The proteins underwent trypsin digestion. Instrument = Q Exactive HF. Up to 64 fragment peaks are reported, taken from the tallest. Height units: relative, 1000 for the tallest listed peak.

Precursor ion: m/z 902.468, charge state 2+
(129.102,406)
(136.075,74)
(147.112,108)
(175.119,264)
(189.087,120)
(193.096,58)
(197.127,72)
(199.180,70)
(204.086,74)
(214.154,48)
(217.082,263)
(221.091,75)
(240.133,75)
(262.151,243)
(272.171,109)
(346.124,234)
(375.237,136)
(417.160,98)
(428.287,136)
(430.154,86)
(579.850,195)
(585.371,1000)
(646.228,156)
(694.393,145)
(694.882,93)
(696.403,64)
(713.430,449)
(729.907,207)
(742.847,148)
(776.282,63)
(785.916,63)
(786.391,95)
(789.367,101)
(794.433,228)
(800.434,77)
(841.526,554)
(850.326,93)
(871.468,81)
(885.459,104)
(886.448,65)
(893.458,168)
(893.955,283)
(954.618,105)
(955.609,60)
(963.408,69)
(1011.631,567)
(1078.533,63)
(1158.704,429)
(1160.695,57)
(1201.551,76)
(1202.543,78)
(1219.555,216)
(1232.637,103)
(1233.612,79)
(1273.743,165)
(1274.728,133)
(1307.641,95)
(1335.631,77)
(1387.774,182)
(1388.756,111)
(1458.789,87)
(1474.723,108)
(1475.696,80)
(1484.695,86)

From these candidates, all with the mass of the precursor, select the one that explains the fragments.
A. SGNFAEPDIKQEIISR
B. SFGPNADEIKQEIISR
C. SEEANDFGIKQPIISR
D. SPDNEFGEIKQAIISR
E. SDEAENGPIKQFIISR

Pick C, SEEANDFGIKQPIISR. b and y ion matches: 3 for A, 3 for B, 23 for C, 3 for D and 6 for E.

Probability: 99%
Labelled peaks:
y1+: 175.119
a2+: 189.087
b2+: 217.082
y2+: 262.151
b3+: 346.124
y3+: 375.237
b4+: 417.160
internal EAND: 430.154
y10++: 579.850
y5+: 585.371
b6+: 646.228
y12++: 694.393
y6-NH3+: 696.403
y6+: 713.430
y13++: 729.907
b7-NH3+: 776.282
y14-NH3++: 785.916
y14++: 794.433
y7+: 841.526
b8+: 850.326
precursor-H2O++: 893.458
precursor-NH3++: 893.955
y8+: 954.618
b9+: 963.408
y9+: 1011.631
y10+: 1158.704
b11-H2O+: 1201.551
b11-NH3+: 1202.543
b11+: 1219.555
y11+: 1273.743
y12+: 1387.774
y13+: 1458.789